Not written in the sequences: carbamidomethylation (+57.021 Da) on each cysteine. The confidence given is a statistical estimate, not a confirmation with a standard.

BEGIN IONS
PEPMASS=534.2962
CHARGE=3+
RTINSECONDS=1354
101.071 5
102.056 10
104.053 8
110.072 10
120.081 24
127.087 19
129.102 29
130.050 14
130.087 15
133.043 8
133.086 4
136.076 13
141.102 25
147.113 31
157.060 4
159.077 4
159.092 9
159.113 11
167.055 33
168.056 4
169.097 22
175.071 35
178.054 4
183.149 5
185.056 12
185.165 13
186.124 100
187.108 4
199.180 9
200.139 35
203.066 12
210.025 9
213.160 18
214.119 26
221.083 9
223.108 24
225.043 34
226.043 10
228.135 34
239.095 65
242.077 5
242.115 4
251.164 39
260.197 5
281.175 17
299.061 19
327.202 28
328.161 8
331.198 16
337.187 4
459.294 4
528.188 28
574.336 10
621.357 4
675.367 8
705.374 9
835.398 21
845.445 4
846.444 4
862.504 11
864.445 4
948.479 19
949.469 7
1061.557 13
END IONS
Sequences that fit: {"NVNLVLLCSEKPSK": "high"}
Molecular formula: C69H121N19O22S; Protein: Zinc finger RNA-binding protein (ZFR, Q96KR1); Organism: Homo sapiens; Observed mass: 1599.867 Da
Annotation:
147.113,y1 +K
331.198,y3 +PS
459.294,y4 +K
675.367,y6 +SE
835.398,y7 +C
948.479,y8 +L
1061.557,y9 +L
214.119,b2 +NV
328.161,b3 +N
129.102,y1-H2O
130.087,y1-NH3
186.124,a2
327.202,int. VNL
102.056,imm. E
133.043,imm. C(cam)

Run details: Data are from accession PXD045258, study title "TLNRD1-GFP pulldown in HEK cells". The sample was obtained from Homo sapiens. Sample details: strain: HEK293T; material: cell lysate; genotype: transient expression of GFP; treatment: GFP bait (control); medium: DMEM with 10% fetal bovine serum; extract: GFP-Trap pulldown. Peptides were generated by digestion with trypsin. The mass spectrometer used was Orbitrap Fusion Lumos, with HCD as the fragmentation method.